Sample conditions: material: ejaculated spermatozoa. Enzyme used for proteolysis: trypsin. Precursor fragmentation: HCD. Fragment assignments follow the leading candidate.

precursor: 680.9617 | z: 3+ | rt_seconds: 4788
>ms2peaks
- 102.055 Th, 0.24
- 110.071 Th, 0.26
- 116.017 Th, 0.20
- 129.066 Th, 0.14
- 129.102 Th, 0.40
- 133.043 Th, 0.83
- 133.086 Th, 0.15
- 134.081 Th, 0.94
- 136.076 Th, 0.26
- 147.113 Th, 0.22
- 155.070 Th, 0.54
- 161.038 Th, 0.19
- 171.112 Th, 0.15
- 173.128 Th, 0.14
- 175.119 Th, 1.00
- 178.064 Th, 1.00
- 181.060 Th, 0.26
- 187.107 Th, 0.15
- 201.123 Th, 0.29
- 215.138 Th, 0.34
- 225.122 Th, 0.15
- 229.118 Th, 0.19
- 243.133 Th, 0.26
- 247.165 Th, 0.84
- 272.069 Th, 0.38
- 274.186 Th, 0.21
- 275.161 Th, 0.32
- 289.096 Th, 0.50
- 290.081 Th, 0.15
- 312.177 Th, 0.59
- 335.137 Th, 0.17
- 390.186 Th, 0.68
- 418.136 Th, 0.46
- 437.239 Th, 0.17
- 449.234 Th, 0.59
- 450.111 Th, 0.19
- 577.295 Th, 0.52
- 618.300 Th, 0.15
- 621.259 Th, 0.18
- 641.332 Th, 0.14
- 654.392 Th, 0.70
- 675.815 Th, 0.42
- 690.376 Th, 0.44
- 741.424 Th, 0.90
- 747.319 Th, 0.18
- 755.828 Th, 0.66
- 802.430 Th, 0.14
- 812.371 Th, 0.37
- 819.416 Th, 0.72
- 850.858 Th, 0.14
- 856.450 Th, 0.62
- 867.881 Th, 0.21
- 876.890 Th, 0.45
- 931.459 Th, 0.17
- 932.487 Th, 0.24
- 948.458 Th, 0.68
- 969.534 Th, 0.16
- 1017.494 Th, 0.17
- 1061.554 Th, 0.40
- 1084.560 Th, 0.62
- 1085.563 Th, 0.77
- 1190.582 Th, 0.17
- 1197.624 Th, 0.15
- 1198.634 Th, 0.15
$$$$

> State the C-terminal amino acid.
That is arginine (R).

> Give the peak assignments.
102.055: E immonium, 110.071: H immonium, 133.043: a1, 175.119: y1, 215.138: internal-EL-CO, 225.122: y3++, 243.133: internal-EL, 272.069: b2-NH3, 289.096: b2, 290.081: internal-C[Carbamidomethyl]E, 312.177: y2, 418.136: b3, 449.234: y3, 450.111: internal-C[Carbamidomethyl]C[Carbamidomethyl]E, 577.295: y4, 675.815: y10++, 690.376: y5, 747.319: y11-NH3++, 755.828: y11++, 812.371: y12++, 819.416: y6, 867.881: y13-H2O++, 876.890: y13++, 948.458: y7, 1061.554: y8, 1190.582: y9

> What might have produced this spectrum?
C[Carbamidomethyl]QELC[Carbamidomethyl]C[Carbamidomethyl]ELEELQHHR [very high]

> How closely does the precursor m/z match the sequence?
The m/z calculates to 680.9610, so the error is +1.0 ppm.